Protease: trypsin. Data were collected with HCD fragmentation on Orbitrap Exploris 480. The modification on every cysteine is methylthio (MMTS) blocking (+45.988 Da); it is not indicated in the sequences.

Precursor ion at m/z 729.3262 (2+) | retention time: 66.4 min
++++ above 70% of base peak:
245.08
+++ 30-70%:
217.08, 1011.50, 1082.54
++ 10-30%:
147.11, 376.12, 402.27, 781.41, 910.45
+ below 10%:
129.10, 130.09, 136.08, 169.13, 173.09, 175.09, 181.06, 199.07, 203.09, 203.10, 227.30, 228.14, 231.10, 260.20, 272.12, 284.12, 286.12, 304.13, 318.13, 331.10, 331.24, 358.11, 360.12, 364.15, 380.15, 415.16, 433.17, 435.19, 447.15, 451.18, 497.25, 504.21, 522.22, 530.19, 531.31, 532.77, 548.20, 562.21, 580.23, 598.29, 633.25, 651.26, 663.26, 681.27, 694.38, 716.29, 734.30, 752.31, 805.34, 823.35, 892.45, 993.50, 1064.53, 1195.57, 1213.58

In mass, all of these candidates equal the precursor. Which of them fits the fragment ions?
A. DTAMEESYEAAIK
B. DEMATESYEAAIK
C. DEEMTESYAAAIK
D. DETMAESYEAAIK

DEMATESYEAAIK, choice B.

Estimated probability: 0.99
Fragment assignments:
147.11: y1
260.20: y2
331.24: y3
402.27: y4
531.31: y5
694.38: y6
781.41: y7
910.45: y8
1011.50: y9
1082.54: y10
1213.58: y11
245.08: b2
376.12: b3
447.15: b4
548.20: b5
129.10: y1-H2O
130.09: y1-NH3
892.45: y8-H2O
993.50: y9-H2O
497.25: y9-H2O++
1064.53: y10-H2O
532.77: y10-H2O++
1195.57: y11-H2O
598.29: y11-H2O++
358.11: b3-H2O
530.19: b5-H2O
217.08: a2
173.09: int AT
175.09: int MA-CO
203.09: int MA
203.10: int TE-CO
231.10: int TE
272.12: int EAA
286.12: int MAT-H2O
304.13: int MAT
318.13: int TES
364.15: int YEA
380.15: int ESY
435.19: int YEAA
451.18: int SYEA
136.08: Y immonium